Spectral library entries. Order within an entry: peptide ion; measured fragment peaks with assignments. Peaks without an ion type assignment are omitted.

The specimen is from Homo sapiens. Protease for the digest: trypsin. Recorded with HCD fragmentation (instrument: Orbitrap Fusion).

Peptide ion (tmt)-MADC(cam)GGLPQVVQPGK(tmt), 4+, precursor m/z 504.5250
[101.071:6] imm Q
[104.053:2] imm M
[133.043:4] imm C(cam)
[198.124:6] int. PQ-28
[226.119:47] int. PQ
[228.134:4] int. QV
[230.170:11] intact tag
[265.679:17] y3^2
[325.187:30] int. PQV
[327.204:2] int. QVV
[361.211:5] b1
[376.276:37] y1
[424.256:13] int. PQVV
[432.248:9] b2
[433.297:46] y2
[530.350:100] y3
[532.819:2] y8-17^2
[541.332:5] y8^2
[547.275:21] b3
[552.315:7] int. PQVVQ
[640.400:3] y4-18
[641.382:18] y4-17
[658.409:11] y4
[707.307:3] b4
[757.478:10] y5
[764.323:6] b5
[793.354:6] a6
[803.337:2] b6-18
[821.349:74] b6
[856.546:6] y6
[906.439:10] a7
[916.421:2] b7-18
[934.433:42] b7
[1159.541:3] b9
Probability: 99%

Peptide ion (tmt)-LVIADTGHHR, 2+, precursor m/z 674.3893
[110.071:14] imm H
[158.092:2] y1-17
[175.119:36] y1
[230.170:48] intact tag
[295.151:8] y2-17
[312.178:7] y2
[315.259:18] a1
[343.254:46] b1
[414.327:5] a2
[432.210:2] y3-17
[442.322:38] b2
[449.238:3] y3
[506.257:3] y4
[518.803:3] b8^2
[527.410:2] a3
[555.407:17] b3
[578.329:2] b9-18^2
[587.332:6] b9^2
[589.293:2] y5-18
[590.279:6] y5-17
[607.306:100] y5
[626.443:10] b4
[665.383:20] precursor-18^2
[665.878:41] precursor-17^2
[705.309:2] y6-17
[722.334:9] y6
[741.471:75] b5
[793.370:20] y7
[842.519:3] b6
[881.527:3] b7-18
[888.447:2] y8-18
[889.427:3] y8-17
[899.539:10] b7
[906.455:35] y8
[987.516:2] y9-18
[988.492:2] y9-17
[1005.522:44] y9
[1008.603:10] a8
[1036.599:18] b8
Probability: 99%

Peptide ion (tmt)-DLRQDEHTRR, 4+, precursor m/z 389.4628
[102.055:2] imm E
[110.071:32] imm H
[112.087:11] imm R-17
[157.108:2] y1-18
[158.092:4] y1-17
[175.119:35] y1
[216.638:3] y3^2
[230.170:26] intact tag
[249.098:4] int. EH-18
[267.108:5] int. EH
[270.192:2] int. LR
[276.162:5] y4-18^2
[276.653:7] y4-17^2
[285.167:15] y4^2
[307.693:5] b3^2
[314.192:5] y2-17
[340.682:7] y5-18^2
[341.175:3] y5-17^2
[345.197:100] b1
[349.688:22] y5^2
[404.218:43] y9^3
[407.201:4] y6^2
[414.255:3] y3-18
[415.240:16] y3-17
[429.237:32] b5^2
[430.285:5] a2
[432.267:3] y3
[458.281:7] b2
[462.227:3] y7-18^2
[462.718:11] y7-17^2
[471.232:7] y7^2
[493.759:11] b6^2
[513.278:29] int. LRQD
[524.256:2] int. EHTR
[540.767:3] y8-17^2
[552.300:4] y4-17
[597.358:5] b3-17
Probability: 99%